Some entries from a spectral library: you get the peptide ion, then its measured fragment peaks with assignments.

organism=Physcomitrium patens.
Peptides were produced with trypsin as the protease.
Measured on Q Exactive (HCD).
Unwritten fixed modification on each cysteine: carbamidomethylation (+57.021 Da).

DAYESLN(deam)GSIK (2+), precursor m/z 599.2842
136.0757=100 = Imm-Y
120.0806=37
719.3903=25 = y7
848.4326=23 = y8
707.2307=21
107.0603=19
219.0891=17
632.3622=15 = y6
830.3253=15
519.2780=14 = y5
159.0766=13 = a2
187.0716=13 = b2
404.2502=12 = y4
978.4169=11
293.1147=11 = internal YE
350.1336=10 = b3
1011.4876=9 = y9
219.9313=9
103.0523=9
863.4797=9
640.1794=8
627.6763=8
149.0694=8
129.8997=8
120.0186=7
172.8754=7
176.2503=7
Posterior probability: 99%

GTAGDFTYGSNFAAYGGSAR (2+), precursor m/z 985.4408
1157.5350=100 = y12
1320.5763=43 = y13
1421.6307=42 = y14
447.2304=31 = y5
681.3263=24 = y7
768.3297=24
1013.4794=23 = y10
610.2926=23 = y6
752.3747=20 = y8
1377.5431=19
764.0068=18
656.8970=17
547.6757=16
402.1644=16 = b5
175.1188=15 = y1
170.0327=15
208.1680=15
216.5488=14
274.2888=13
193.4698=13
103.0019=12
Posterior probability: 99%

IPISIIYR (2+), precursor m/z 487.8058
651.3848=100 = y5
183.1493=71 = a2
764.4673=44 = y6
431.2632=43 = y7++
211.1438=39 = b2
242.1490=36
143.1178=18
861.5179=18 = y7
121.0774=16
120.0809=15
564.3492=14 = y4
203.1168=14
136.0753=13 = Imm-Y
661.2113=12
249.1392=11
528.9160=11
243.1555=11
155.2332=10
302.1480=10
531.8554=9
128.0826=9
340.5503=9
139.8829=9
138.7489=9
Posterior probability: 99%

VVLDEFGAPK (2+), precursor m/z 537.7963
171.1488=100 = a2
199.1438=49 = b2
876.4464=44 = y8
244.1658=44 = y2
279.1354=42
201.1744=33
763.3611=27 = y7
136.0756=21
121.0777=17
120.0807=16 = Imm-F
845.3839=15
648.3336=14 = y6
258.1221=14
215.1385=13
131.0961=12
219.0781=12
175.1198=12
130.0650=12
975.5084=10 = y9
149.0710=10
179.1062=10
159.0911=10
351.1772=10
520.2266=9
300.0607=8
406.1588=8
261.1494=8
203.1169=8
149.1075=8
147.1128=7 = y1
519.2977=7 = y5
664.0861=7
172.4207=7
295.1630=7
620.3542=7
107.1622=6
356.2207=6
185.1633=6
189.5805=6
167.6687=6
Posterior probability: 99%